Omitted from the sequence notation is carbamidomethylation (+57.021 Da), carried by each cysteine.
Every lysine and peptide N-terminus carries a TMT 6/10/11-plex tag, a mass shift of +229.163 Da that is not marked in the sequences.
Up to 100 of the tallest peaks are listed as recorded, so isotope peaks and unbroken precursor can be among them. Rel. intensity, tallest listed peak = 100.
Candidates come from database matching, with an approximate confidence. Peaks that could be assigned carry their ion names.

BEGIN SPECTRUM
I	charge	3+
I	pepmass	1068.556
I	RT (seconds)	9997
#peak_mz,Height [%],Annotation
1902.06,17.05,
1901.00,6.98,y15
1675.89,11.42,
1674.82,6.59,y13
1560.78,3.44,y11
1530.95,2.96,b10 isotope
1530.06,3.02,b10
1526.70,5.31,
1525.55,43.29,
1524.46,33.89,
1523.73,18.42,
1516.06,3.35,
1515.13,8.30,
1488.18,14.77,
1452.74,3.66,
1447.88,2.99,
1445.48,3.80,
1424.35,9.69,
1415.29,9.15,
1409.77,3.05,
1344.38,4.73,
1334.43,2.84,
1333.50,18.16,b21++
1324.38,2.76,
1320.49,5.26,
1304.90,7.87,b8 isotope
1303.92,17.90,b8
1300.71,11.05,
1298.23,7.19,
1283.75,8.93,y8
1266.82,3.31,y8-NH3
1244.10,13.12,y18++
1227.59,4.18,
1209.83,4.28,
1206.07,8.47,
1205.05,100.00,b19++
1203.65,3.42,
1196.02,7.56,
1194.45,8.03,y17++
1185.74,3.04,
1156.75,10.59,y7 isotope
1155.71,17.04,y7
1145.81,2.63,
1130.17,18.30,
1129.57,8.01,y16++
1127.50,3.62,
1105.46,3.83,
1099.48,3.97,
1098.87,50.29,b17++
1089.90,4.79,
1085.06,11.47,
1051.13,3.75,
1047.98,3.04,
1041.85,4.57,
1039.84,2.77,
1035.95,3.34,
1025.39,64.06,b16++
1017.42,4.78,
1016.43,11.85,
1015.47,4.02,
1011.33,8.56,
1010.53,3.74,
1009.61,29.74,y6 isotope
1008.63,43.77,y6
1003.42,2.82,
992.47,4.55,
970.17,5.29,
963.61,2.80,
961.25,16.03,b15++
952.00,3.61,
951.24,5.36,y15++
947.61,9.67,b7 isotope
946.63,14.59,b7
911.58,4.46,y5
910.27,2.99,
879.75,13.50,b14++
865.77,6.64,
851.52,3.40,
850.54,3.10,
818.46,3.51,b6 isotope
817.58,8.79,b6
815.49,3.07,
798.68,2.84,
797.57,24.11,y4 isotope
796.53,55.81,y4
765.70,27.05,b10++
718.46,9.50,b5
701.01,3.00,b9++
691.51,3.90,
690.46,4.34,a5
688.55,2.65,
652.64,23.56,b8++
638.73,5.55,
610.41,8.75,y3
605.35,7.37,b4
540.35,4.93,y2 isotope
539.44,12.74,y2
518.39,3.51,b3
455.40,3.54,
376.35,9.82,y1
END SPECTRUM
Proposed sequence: AGCSIVEKPEGGGGYQFPDWAYK [confident, 99%]
Mods: only the fixed ones; Elemental formula: C138[13C]12H222N31[15N]3O41S; Share of listed intensity explained: 63%; Backbone bonds with an ion: 18 of 22; Source protein: ETS translocation variant 3 (ETV3, P41162); Position in protein: 3-25; Taxon: Homo sapiens; Neutral mass: 3202.646 Da; Residues the ladder does not order: A1-C3

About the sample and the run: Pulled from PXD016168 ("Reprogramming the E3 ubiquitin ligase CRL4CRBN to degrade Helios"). Organism: Homo sapiens. Sample conditions: run type: fraction series; strain: Jurkat; material: cells; health: T-cell acute lymphoblastic leukemia cell line; time: 4 hours; tmt channels: vehicle (DMSO) x3, ALV1 1 µM, ALV2 1 µM; fraction: 19. The digest was prepared with trypsin. The instrument in this experiment was Orbitrap Fusion Lumos; ions were fragmented by CID. Low-resolution MS/MS; allow 0.5 m/z on fragment masses.